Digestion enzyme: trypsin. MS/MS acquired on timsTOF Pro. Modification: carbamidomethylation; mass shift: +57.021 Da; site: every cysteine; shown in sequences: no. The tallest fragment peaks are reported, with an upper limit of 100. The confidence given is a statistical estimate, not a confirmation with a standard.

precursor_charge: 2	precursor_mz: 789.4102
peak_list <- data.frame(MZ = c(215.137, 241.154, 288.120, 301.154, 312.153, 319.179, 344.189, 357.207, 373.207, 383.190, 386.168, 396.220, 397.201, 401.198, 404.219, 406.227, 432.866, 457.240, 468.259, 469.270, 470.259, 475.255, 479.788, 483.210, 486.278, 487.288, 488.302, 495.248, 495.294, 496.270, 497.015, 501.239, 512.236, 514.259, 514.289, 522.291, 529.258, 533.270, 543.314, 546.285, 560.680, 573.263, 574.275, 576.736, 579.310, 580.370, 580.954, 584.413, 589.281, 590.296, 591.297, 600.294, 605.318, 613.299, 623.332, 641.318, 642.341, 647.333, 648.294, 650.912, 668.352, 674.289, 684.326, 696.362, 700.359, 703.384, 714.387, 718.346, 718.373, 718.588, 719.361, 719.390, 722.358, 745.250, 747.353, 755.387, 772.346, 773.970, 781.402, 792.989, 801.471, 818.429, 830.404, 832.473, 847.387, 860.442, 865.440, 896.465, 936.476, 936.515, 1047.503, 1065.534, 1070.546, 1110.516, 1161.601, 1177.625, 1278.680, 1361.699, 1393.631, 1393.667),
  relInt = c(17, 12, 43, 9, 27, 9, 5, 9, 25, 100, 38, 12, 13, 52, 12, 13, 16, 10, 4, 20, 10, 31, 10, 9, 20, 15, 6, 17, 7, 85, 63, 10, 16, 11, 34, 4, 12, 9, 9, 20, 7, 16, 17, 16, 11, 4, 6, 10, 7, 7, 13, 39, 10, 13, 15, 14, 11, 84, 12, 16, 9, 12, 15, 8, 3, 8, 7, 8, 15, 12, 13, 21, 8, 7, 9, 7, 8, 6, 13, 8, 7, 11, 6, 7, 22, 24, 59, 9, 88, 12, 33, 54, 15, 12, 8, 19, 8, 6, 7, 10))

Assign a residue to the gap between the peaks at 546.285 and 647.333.
The residue matching the gap of 101.048 is threonine (T), residue mass 101.048.

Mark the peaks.
383.19,b4-18
936.48,y10
496.27,b5-18
647.33,y7
865.44,y9
401.20,b4
288.12,int(ADT)
514.29,b5
1047.50,y11-17
475.26,y5
373.21,a4
860.44,b8
546.29,y6
1177.63,y12
718.37,y8
404.22,y4
529.26,y6-17
642.34,b6
457.24,y5-18
1278.68,y13
696.36,b7-17
700.36,y8-18

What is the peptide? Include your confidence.
IADTIQAFATAAADAK
Confidence in the match: confident, 99%

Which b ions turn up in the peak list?
b4, b5, b6 and b8.

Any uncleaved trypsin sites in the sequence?
Zero.

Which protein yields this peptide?
Old yellow enzyme (OYE)-family NADH:flavin oxidoreductase (CCNA_02213, A0A0H3C8H7), residues 141 to 156.

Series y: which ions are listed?
y4, y5, y6, y7, y8, y9, y10, y12 and y13.